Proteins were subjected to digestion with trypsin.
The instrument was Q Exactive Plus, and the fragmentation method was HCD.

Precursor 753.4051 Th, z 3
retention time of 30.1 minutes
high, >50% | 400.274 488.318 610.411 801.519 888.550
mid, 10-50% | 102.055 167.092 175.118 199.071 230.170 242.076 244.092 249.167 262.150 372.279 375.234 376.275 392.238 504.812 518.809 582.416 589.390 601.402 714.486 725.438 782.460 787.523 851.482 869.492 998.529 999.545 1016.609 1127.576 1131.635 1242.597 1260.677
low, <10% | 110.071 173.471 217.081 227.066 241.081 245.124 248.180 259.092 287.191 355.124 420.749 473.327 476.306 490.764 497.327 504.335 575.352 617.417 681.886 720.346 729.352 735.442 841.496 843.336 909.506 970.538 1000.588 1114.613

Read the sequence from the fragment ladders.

Precursor: m/z 753.4051; charge: 3+; neutral mass: 2257.193 Da.

y fragments, read from the C-terminus, starting with one water and one proton (19.018):
y1 175.118: +156.100 = R
y2 262.150: +87.032 = S
y3 375.234: +113.084 = L/I
y4 488.318: +113.084 = L/I
y5 601.402: +113.084 = L/I
y6 714.486: +113.084 = L/I
y7 801.519: +87.033 = S
y8 888.550: +87.031 = S
y9 1016.609: +128.059 = Q
y10 1131.635: +115.026 = D
y11 1260.677: +129.042 = E
Remaining mass between the last y ion and MH+: 997.52 = a gap, left open

In the b series, reading runs from the N-terminus and begins at a proton (1.007):
b1 287.191: +286.184 = G with the terminal +229.16
b2 400.274: +113.083 = L/I
b3 497.327: +97.053 = P
b4 610.411: +113.084 = L/I
b5 725.438: +115.027 = possibly D
b6 782.460: +57.022 = G
b7 869.492: +87.032 = S
b8 998.529: +129.037 = E
b9 1127.576: +129.047 = E
b10 1242.597: +115.021 = D

Sequence with mass gaps: [TMT6plex]-GLPL[115.027 Da]GSEEDQSSLLLLSR. Read L as L or I.

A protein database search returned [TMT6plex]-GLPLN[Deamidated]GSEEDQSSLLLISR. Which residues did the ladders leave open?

115.027 Da is N[Deamidated], whose residues add up to 115.027.
Calculated mass 2257.200 Da; observed 2257.193 Da.

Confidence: 0.99
Explained peaks: y1 at 175.12, y2 at 262.15, y3 at 375.23, y4 at 488.32, y5 at 601.40, y6 at 714.49, y7 at 801.52, y8 at 888.55, y9 at 1016.61, y10 at 1131.64, y11 at 1260.68, b1 at 287.19, b2 at 400.27, b3 at 497.33, b4 at 610.41, b5 at 725.44, b6 at 782.46, b7 at 869.49, b8 at 998.53, b9 at 1127.58, b10 at 1242.60, y2-NH3 at 245.12, y10-NH3 at 1114.61, b7-H2O at 851.48, a2 at 372.28, a4 at 582.42, a7 at 841.50, a8 at 970.54, internal SE-H2O at 199.07, internal SE at 217.08, internal EE-H2O at 241.08, internal DQ at 244.09, internal EE at 259.09, E immonium at 102.06, tag ion at 230.17